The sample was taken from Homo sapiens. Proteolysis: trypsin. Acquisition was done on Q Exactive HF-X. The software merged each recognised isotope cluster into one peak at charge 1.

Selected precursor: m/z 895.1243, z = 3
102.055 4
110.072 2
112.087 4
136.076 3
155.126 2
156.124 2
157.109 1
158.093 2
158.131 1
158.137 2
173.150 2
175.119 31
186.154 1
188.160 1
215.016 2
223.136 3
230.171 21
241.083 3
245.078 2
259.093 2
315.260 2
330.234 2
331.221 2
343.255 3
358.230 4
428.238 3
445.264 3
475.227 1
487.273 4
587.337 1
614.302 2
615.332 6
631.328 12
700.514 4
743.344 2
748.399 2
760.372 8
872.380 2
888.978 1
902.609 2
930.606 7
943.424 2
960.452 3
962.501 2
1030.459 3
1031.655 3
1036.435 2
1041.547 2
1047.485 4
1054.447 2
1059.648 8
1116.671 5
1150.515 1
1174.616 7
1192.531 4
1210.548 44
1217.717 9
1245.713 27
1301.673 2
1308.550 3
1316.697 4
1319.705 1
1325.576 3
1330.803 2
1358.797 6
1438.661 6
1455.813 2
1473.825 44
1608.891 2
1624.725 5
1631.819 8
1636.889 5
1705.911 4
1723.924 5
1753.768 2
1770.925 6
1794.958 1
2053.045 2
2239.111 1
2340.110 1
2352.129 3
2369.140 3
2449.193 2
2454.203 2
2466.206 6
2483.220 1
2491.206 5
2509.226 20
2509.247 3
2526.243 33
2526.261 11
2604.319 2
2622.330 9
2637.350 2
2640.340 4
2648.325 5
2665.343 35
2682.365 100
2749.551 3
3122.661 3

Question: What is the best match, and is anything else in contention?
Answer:
1) (+229.16)-LK(+229.16)TEEGEIDYSAEEGENRR | firm

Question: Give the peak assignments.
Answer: {"102.055": "Imm-E", "112.087": "Imm-R-NH3", "136.076": "Imm-Y", "157.109": "y1-H2O", "158.093": "y1-NH3", "175.119": "y1", "223.136": "y3^2", "230.171": "cleaved tag", "241.083": "int EE-H2O", "259.093": "int EE", "315.260": "a1", "331.221": "y2", "343.255": "b1", "428.238": "y3-NH3", "445.264": "y3", "614.302": "y5-NH3", "631.328": "y5", "700.514": "b2", "743.344": "y6-NH3", "760.372": "y6", "888.978": "b12-H2O^2", "902.609": "a4", "930.606": "b4", "943.424": "y8-NH3", "960.452": "y8", "962.501": "b13^2", "1030.459": "y9-NH3", "1031.655": "a5", "1047.485": "y9", "1059.648": "b5", "1116.671": "b6", "1192.531": "y10-H2O", "1210.548": "y10", "1217.717": "a7", "1245.713": "b7", "1308.550": "y11-NH3", "1325.576": "y11", "1330.803": "a8", "1358.797": "b8", "1438.661": "y12", "1455.813": "b9-H2O", "1473.825": "b9", "1608.891": "a10", "1624.725": "y14", "1636.889": "b10", "1705.911": "b11-H2O", "1723.924": "b11", "1753.768": "y15", "1794.958": "b12", "2053.045": "b14", "2239.111": "b16", "2509.247": "b18"}

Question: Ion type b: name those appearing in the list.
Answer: b1, b2, b4, b5, b6, b7, b8, b9, b10, b11, b12, b13, b14, b16 and b18.

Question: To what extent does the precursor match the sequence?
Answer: The calculated m/z equals 895.1240; accordingly, the error equals +0.3 ppm.